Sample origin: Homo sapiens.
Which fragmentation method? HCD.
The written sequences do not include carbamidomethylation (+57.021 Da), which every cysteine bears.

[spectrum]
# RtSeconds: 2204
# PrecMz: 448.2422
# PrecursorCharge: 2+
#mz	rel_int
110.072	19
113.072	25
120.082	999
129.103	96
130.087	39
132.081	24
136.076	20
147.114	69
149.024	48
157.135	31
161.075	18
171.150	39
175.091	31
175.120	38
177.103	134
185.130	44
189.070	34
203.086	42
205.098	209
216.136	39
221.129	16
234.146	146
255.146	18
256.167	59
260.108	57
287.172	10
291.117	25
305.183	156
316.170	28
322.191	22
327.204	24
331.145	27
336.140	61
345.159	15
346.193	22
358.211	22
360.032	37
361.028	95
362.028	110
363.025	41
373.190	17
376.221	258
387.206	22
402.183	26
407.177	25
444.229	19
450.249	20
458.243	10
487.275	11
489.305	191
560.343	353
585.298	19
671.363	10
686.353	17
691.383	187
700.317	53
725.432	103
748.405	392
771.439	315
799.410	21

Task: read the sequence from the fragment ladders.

Charge 2+ and m/z 448.2422 put the neutral mass of the precursor at 894.470 Da.

y ladder (C-terminus first), start = water + proton (19.018):
y1 147.114: +128.096 = K
y2 234.146: +87.032 = S
y3 305.183: +71.037 = A
y4 376.221: +71.038 = A
y5 489.305: +113.084 = L/I
y6 560.343: +71.038 = A
y7 691.383: +131.040 = M
y8 748.405: +57.022 = G
Whole peptide (MH+) minus the last y ion: 147.07 = F

Starting from a proton (1.007), the b series reads from the N-terminus:
b2 205.098: +204.091 = a gap that fits F + G (order open)
b3 336.140: +131.042 = M
b4 407.177: +71.037 = A

The peptide FGMAIAASK is the match, with a theoretical mass of 894.463 Da. The mass differences alone cannot distinguish L from I.

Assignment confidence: 99%
Explained peaks:
immonium F	120.082
y_1-H2O	129.103
y_1-NH3	130.087
y_1	147.114
AI-CO internal	157.135
GM-CO internal	161.075
MA-CO internal	175.091
a_2	177.103
AI internal	185.130
GM internal	189.070
MA internal	203.086
b_2	205.098
y_2-H2O	216.136
y_2	234.146
AIA internal	256.167
GMA internal	260.108
y_3-H2O	287.172
y_3	305.183
MAI internal	316.170
AIAA internal	327.204
b_3	336.140
y_7^2+	346.193
y_4-H2O	358.211
GMAI internal	373.190
y_4	376.221
MAIA internal	387.206
b_4	407.177
y_5	489.305
y_6	560.343
y_7	691.383
y_8	748.405